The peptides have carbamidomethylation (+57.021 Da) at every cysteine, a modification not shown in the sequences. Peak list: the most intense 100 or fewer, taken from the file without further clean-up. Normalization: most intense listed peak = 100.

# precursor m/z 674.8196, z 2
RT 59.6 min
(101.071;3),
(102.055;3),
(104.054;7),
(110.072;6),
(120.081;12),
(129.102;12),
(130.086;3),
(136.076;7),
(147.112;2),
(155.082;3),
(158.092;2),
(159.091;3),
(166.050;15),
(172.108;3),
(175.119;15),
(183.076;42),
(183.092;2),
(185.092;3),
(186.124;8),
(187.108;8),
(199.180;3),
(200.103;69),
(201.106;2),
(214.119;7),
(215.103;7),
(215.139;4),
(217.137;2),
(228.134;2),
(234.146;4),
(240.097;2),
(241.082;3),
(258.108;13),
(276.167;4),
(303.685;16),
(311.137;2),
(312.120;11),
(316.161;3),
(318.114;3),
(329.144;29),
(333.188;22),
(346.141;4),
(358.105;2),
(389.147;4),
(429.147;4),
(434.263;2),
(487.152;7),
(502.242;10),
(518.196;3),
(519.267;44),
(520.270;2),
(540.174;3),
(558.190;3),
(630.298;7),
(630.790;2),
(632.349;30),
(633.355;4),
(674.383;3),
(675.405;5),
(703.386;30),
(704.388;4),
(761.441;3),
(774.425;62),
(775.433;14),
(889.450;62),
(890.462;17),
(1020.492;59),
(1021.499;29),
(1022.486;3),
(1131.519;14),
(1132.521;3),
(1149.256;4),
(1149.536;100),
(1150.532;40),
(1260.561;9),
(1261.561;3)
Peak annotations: 175.119 y1+ +R; 276.167 y2+ +T; 333.188 y3+ +G; 519.267 y4+ +W; 632.349 y5+ +I; 703.386 y6+ +A; 774.425 y7+ +A; 889.450 y8+ +D; 1020.492 y9+ +M; 1149.536 y10+ +E; 200.103 b2+ +AQ; 329.144 b3+ +E; 158.092 y1-NH3+; 316.161 y3-NH3+; 502.242 y4-NH3+; 1131.519 y10-H2O+; 1260.561 y11-NH3+; 630.298 y11-H2O++; 630.790 y11-NH3++; 183.076 b2-NH3+; 311.137 b3-H2O+; 312.120 b3-NH3+; 558.190 b5-NH3+; 172.108 a2+; 240.097 int(QE-H2O); 258.108 int(QE); 318.114 int(MDA); 389.147 int(QEM); 101.071 imm Q; 102.055 imm E; 104.054 imm M; 159.091 imm W; 201.106 b2+ M+1; 520.270 y4+ M+1; 633.355 y5+ M+1; 704.388 y6+ M+1; 775.433 y7+ M+1; 1021.499 y9+ M+1; 1132.521 y10-H2O+ M+1; 1150.532 y10+ M+1; 1261.561 y11-NH3+ M+1
Proposed peptides:
- AQEMDAAIWGTR - 0.99
Mods: none; Molecular formula: C57H89N17O19S; Calculated monoisotopic mass: 1347.6241 Da; Mass error: +0.4 ppm; Intensity explained: 80%; Backbone bonds with an ion: 10 of 11; Protein: Nicotinate phosphoribosyltransferase (IGS65_005590, A0AAX1K0Z5); Residues: 161-172; Protein's organism: Streptococcus mutans; Measured neutral mass: 1347.625 Da; Order not shown by the fragments: A1-Q2

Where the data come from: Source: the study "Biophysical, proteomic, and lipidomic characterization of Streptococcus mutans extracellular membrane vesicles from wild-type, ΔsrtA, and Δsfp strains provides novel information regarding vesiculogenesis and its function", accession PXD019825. Organism of origin: Streptococcus mutans serotype C. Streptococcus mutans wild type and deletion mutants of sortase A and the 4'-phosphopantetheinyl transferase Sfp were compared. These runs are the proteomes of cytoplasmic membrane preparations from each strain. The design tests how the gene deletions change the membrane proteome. Cleavage enzyme: trypsin. Note that the instrument was Q Exactive HF.